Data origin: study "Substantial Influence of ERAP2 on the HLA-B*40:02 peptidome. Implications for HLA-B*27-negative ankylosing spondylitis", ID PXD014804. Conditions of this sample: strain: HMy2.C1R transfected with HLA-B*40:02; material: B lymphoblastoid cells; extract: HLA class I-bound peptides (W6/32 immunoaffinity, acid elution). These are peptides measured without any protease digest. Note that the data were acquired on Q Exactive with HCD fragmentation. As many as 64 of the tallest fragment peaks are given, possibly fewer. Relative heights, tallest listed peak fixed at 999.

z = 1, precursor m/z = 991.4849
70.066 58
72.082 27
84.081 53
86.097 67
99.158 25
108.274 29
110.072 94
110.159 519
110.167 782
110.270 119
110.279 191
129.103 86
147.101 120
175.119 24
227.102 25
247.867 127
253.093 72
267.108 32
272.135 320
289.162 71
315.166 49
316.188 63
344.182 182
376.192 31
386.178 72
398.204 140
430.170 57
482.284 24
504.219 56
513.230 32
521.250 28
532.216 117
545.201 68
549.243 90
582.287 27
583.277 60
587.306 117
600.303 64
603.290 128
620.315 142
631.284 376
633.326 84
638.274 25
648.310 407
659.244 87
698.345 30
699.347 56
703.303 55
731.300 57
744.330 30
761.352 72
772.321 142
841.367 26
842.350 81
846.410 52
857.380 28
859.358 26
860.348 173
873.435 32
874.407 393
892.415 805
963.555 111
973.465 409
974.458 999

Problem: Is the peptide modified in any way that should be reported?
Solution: No reportable modification.

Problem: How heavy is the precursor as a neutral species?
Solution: It comes to 990.478 Da, via (m/z − 1.00728) × 1.

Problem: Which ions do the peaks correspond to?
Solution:
344.18: y3
272.14: b2
386.18: b3
549.24: b4
648.31: b5
874.41: b7
532.22: b4-NH3
631.28: b5-NH3
857.38: b7-NH3
521.25: a4
620.32: a5
846.41: a7
974.46: prec-NH3
70.07: P immonium
72.08: V immonium

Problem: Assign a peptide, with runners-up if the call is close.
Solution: RDNYVPEV [high, 98%]

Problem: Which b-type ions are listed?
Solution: b2, b3, b4, b5 and b7.